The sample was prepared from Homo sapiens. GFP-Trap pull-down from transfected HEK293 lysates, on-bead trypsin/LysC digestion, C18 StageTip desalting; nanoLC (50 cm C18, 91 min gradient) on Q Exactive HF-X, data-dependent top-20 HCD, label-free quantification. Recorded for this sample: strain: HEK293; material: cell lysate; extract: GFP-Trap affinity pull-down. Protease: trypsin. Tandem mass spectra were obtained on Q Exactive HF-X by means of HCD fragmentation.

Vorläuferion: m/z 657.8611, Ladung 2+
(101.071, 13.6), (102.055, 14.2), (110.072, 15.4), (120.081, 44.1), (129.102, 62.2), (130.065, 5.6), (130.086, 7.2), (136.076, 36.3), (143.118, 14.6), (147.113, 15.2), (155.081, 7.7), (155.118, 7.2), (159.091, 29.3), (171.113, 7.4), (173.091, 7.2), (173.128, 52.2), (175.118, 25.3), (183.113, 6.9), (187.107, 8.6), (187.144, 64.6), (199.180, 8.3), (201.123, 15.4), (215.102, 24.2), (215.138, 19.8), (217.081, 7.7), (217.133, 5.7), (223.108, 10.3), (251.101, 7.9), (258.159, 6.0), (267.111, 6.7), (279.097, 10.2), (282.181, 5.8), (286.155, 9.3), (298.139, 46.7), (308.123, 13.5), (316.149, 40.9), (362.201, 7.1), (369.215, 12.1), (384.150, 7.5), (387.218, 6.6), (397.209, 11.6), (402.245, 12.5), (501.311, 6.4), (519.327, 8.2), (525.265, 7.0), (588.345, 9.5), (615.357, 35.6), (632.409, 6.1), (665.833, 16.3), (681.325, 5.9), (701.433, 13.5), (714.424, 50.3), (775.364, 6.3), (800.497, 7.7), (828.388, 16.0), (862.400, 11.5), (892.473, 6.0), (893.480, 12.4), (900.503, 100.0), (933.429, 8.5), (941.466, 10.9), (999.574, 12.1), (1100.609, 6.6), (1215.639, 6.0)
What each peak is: 175.118 [y1 +R], 402.245 [y4 +GGL], 501.311 [y5 +V], 615.357 [y6 +N], 714.424 [y7 +V], 900.503 [y8 +W], 999.574 [y9 +V], 1100.609 [y10 +T], 1215.639 [y11 +D], 215.102 [b2 +VD], 316.149 [b3 +T], 298.139 [b3-18], 397.209 [b4-18], 187.107 [a2], 159.091 [imm. W]
First choice: VDTVWVNVGGLR, 99%
PTMs: none; Theoretical neutral mass: 1313.7092 Da; Bonds covered: 9 of 11; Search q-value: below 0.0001; Source protein: tRNA (guanine(6)-N(2))-methyltransferase THUMP3 (THUMPD3, Q9BV44); Residues: 465-476; Protein's organism: Homo sapiens; Order taken from the database: G9-L11